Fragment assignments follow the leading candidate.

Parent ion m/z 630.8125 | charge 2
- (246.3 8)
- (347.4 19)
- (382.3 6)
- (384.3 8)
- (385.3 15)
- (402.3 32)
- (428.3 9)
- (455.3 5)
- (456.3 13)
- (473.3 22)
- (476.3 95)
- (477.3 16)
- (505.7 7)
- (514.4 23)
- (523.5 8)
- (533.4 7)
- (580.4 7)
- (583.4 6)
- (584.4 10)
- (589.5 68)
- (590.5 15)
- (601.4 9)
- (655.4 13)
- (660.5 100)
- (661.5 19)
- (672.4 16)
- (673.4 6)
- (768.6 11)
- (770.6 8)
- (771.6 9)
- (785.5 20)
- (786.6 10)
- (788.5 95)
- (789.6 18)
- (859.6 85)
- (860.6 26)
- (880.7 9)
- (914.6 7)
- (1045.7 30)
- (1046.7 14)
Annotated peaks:
m/z 246.3: y2 +AR
m/z 347.4: y3 +T
m/z 476.3: y4 +E
m/z 589.5: y5 +I
m/z 660.5: y6 +A
m/z 788.5: y7 +Q
m/z 859.6: y8 +A
m/z 1045.7: y9 +E(cam)
m/z 523.5: y9++
m/z 580.4: y10++ +N
m/z 402.3: b3 +TNE(cam)
m/z 473.3: b4 +A
m/z 601.4: b5 +Q
m/z 672.4: b6 +A
m/z 785.5: b7 +I
m/z 914.6: b8 +E
m/z 770.6: y7-H2O
m/z 771.6: y7-NH3
m/z 514.4: y9-H2O++
m/z 384.3: b3-H2O
m/z 385.3: b3-NH3
m/z 455.3: b4-H2O
m/z 456.3: b4-NH3
m/z 583.4: b5-H2O
m/z 584.4: b5-NH3
m/z 655.4: b6-NH3
m/z 768.6: b7-NH3
m/z 477.3: y4 13C
m/z 590.5: y5 13C
m/z 661.5: y6 13C
m/z 673.4: b6 13C
m/z 786.6: b7 13C
m/z 789.6: y7 13C
m/z 860.6: y8 13C
m/z 1046.7: y9 13C
Plausible peptides:
* TNE(cam)AQAIETAR - very likely
Elemental formula: C50H85N17O21; Calculated mass: 1259.6106 Da; Bonds covered: 9 of 10; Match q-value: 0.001; Measured neutral mass: 1259.610 Da; Residues the ladder does not order: A10-R11

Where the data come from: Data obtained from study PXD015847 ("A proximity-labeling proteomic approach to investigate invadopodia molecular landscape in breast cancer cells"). The specimen is from Homo sapiens. Sample conditions: strain: MDA-MB-231; material: cells; extract: avidin pulldown of biotinylated proteins. Peptides were generated by digestion with trypsin. Instrument | LTQ Orbitrap Velos. Fragment masses are of low resolution, good to about 0.5 m/z.